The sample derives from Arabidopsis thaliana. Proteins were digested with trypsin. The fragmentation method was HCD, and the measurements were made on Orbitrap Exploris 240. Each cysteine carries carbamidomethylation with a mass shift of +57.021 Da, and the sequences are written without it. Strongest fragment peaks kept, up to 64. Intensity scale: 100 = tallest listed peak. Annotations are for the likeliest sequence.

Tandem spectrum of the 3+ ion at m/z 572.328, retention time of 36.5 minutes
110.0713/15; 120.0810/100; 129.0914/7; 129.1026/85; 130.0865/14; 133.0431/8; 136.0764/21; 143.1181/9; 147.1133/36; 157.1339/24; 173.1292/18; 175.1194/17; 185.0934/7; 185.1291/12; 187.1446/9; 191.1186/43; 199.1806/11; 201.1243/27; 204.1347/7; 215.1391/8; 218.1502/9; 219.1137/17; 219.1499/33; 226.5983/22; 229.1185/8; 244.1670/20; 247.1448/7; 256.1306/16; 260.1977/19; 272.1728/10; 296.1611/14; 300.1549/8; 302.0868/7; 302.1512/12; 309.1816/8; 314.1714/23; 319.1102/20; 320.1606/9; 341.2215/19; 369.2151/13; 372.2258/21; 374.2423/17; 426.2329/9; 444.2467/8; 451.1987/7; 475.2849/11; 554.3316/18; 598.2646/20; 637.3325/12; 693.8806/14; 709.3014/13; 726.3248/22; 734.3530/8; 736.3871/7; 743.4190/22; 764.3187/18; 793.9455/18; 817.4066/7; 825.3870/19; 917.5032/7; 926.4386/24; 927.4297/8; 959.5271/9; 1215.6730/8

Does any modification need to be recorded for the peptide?
No, none.

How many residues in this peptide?
Its length is 15 residues.

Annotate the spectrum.
147.1133 = y1, 218.1502 = y2, 372.2258 = y4, 637.3325 = y11 2+, 693.8806 = y12 2+, 743.4190 = y13 2+, 793.9455 = y14 2+, 129.1026 = y1-H2O, 130.0865 = y1-NH3, 201.1243 = y2-NH3, 314.1714 = b6-NH3 2+, 302.1512 = int. FPG, 120.0810 = Imm-F

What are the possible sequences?
KTVISDRPLWFPGAK
Match confidence: 0.99
Competing matches: none in contention

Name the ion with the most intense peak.
m/z 120.0810 corresponds to Imm-F, i.e. the immonium ion of phenylalanine.

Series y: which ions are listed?
y1, y2, y4, y11, y12, y13 and y14.